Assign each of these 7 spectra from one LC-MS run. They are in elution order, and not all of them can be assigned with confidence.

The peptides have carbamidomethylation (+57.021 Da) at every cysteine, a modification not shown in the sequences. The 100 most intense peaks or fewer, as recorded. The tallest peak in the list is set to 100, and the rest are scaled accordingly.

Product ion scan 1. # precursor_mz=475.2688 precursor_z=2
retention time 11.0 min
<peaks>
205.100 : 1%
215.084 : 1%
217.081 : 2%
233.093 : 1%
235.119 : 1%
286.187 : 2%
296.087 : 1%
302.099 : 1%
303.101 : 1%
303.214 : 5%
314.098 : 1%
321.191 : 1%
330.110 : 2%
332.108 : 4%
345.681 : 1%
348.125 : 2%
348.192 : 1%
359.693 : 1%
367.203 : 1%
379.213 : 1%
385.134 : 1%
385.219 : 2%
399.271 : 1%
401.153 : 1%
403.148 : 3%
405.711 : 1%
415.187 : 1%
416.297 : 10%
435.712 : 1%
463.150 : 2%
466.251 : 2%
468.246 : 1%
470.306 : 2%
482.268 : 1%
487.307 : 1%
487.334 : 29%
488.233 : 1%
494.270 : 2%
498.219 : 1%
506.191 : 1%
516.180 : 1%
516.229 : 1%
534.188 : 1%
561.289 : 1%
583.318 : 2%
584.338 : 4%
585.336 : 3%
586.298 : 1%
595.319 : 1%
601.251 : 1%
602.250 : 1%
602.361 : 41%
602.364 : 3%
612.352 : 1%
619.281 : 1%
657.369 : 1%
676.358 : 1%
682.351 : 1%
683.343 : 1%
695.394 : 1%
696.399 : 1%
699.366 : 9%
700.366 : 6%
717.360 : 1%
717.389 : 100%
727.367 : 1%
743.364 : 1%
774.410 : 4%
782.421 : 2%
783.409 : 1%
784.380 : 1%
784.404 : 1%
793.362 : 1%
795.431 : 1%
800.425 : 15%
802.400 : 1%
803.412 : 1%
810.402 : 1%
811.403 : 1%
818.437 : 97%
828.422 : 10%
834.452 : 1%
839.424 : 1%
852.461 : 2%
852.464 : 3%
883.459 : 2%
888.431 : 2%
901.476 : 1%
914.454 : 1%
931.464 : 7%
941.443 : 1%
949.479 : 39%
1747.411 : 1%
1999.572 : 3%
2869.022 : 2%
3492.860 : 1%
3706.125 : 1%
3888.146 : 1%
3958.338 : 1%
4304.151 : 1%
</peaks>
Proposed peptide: none found
Part of the spectrum fits: MTDDAIKR, charge 2, m/z 475.24; its peaks: y2 303.21, b3 348.13, y3 416.30, b4 463.15, y4 487.33, b5 534.19, y5 602.36, y6 717.39, y7 818.44

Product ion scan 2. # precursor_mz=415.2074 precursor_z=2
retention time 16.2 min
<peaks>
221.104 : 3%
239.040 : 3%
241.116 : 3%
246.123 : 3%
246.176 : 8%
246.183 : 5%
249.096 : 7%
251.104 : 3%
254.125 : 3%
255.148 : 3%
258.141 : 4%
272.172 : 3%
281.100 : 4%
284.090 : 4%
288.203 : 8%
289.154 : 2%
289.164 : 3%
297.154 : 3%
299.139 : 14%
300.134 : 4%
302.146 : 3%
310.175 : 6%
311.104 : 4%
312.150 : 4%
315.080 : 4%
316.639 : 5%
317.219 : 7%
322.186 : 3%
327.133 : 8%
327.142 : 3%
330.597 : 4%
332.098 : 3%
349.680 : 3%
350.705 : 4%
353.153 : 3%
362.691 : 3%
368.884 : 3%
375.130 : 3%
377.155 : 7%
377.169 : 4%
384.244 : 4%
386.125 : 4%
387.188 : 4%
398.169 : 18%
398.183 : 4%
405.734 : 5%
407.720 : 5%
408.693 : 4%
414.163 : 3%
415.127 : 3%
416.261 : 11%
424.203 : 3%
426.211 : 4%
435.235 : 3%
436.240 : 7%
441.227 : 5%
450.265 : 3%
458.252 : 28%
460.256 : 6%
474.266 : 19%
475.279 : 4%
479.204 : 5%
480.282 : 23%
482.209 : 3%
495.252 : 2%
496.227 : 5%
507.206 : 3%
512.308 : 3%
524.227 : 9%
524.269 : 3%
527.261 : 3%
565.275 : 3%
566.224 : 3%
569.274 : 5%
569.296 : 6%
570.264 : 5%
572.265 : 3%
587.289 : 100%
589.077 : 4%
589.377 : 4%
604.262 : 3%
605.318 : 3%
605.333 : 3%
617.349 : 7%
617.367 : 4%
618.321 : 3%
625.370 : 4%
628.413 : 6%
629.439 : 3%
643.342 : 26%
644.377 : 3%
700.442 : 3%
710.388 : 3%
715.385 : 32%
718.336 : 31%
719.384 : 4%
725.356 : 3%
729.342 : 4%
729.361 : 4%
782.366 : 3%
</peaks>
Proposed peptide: GEYYAVK
Reliability: 0.85
Assignments:
- y2, 246.18
- y3, 317.22
- y4, 480.28
- y5, 643.34
- b5-H2O, 566.22

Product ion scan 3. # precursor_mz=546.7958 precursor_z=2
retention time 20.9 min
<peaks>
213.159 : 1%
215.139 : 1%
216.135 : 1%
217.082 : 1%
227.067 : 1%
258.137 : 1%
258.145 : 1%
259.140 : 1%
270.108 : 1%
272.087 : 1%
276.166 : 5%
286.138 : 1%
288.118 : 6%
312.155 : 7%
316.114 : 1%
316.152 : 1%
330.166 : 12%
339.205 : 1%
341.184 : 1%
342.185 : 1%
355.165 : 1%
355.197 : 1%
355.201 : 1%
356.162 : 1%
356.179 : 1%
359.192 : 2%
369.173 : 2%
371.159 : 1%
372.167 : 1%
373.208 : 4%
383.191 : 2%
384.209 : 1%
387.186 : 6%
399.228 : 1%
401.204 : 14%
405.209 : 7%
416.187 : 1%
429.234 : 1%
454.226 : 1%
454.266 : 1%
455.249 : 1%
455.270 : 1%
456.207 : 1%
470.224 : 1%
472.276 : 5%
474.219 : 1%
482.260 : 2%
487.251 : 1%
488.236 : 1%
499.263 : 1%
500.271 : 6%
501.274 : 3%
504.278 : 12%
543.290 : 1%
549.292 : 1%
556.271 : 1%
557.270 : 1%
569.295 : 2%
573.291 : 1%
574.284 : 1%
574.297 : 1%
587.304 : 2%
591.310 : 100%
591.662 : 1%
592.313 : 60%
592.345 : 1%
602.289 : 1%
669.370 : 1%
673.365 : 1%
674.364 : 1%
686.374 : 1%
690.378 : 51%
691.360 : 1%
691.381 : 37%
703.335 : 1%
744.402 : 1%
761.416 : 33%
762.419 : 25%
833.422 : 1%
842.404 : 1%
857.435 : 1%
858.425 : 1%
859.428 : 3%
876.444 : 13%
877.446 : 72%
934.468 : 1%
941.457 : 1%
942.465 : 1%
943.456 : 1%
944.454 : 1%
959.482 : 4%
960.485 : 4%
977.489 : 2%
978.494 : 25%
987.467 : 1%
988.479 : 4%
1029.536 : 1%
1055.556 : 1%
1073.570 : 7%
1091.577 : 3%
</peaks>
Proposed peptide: not identified
Part of the spectrum fits: LTDAVSVETR, charge 2, m/z 545.79; its peaks: b2 215.14, y2 276.17, b3 330.17, b4 401.20, y3 405.21, b5 500.27, y4 504.28, b6 587.30, y5 591.31, b7 686.37, y6 690.38, y7 761.42, y8 876.44, y9 977.49

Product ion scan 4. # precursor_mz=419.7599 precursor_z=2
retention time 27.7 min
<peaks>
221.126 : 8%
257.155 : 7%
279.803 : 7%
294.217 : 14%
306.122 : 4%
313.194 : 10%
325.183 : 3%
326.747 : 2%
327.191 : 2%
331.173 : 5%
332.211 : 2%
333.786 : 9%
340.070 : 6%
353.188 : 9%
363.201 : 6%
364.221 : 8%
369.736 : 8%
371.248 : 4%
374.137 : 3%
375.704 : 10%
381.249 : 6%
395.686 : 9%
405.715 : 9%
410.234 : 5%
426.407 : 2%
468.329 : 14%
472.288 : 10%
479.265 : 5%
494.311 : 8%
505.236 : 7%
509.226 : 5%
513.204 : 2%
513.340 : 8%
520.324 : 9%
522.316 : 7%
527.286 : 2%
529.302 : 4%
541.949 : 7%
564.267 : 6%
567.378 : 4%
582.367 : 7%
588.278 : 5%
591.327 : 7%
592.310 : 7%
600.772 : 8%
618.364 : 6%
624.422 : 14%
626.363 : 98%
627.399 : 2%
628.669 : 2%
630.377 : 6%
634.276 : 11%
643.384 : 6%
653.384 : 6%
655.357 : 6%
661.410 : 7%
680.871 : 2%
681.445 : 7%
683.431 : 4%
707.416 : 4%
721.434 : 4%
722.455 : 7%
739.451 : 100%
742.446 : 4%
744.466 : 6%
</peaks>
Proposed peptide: not identified

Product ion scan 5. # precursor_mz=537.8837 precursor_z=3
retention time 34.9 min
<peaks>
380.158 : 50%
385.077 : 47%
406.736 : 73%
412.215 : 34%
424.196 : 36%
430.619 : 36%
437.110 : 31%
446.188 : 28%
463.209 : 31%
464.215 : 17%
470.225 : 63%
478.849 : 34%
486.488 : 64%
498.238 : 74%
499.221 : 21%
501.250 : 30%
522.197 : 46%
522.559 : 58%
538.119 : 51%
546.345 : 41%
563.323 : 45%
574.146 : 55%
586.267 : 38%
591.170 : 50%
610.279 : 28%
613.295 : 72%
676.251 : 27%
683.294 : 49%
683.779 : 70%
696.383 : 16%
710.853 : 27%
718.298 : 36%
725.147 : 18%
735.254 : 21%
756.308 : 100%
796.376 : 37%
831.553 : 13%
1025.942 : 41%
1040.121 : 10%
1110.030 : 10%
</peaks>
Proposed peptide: DMPGDHYWFCQR
Reliability: 0.70
Assignments:
- y3, 463.21
- y4, 610.28
- y10++, 683.29
- y3-NH3, 446.19
- y3 13C, 464.22

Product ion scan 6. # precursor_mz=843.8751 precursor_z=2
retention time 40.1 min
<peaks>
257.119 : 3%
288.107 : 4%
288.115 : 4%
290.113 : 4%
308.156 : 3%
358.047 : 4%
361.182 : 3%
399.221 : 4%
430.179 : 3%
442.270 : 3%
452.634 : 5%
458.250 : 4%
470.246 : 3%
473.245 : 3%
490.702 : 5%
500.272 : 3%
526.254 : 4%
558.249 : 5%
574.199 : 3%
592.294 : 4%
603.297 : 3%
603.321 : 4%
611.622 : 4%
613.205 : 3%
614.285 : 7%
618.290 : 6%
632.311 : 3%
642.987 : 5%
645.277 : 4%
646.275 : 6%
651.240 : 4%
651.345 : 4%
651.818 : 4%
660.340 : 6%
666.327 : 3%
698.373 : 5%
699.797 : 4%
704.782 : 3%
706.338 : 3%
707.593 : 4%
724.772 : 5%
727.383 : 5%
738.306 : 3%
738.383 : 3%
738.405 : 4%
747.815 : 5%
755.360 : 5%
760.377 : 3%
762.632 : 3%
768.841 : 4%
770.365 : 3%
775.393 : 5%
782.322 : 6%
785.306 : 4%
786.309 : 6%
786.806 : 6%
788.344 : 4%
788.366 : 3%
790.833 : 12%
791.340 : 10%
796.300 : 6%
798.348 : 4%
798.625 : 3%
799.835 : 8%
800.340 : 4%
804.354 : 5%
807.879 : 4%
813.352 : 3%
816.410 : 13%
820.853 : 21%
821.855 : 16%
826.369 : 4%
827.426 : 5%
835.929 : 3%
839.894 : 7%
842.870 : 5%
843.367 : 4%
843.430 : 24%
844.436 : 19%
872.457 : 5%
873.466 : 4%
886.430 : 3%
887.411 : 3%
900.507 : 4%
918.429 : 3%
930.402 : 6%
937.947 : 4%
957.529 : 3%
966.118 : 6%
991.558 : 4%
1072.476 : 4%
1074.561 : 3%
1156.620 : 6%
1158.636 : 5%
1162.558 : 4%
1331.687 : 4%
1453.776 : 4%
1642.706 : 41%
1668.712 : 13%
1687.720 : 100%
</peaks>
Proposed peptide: unidentified

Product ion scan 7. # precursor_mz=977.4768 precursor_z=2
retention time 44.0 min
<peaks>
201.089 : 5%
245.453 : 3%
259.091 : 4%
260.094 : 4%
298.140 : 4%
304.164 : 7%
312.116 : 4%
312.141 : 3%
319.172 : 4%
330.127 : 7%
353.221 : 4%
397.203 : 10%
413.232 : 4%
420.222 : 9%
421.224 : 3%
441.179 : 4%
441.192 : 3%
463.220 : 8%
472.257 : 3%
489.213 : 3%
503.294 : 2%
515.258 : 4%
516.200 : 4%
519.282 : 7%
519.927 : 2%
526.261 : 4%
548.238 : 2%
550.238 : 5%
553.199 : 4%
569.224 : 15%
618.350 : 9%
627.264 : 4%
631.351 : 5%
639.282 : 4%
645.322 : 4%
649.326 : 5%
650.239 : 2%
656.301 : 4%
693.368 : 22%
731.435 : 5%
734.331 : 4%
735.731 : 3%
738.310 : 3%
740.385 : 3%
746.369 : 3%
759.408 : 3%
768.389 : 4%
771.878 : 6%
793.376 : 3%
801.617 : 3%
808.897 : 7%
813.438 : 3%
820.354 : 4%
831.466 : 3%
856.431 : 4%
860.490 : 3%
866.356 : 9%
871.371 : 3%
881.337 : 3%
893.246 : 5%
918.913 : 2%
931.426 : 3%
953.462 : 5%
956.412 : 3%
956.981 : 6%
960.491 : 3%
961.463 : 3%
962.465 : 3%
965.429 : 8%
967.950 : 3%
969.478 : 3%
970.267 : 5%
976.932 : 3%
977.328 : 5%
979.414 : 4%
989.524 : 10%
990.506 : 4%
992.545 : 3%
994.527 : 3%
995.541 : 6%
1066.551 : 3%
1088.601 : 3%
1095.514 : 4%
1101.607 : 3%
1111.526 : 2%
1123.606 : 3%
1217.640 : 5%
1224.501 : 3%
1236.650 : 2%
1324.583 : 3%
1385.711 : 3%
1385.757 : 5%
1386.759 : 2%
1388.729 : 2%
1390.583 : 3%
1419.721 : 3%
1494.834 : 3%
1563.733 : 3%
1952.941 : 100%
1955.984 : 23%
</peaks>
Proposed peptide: unassigned

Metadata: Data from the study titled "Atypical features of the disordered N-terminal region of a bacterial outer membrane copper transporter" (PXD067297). The sample is from Caulobacter vibrioides NA1000. Conditions of this sample: strain: NA1000; medium: PYE. The sample was digested using trypsin. For these measurements the instrument was timsTOF Pro.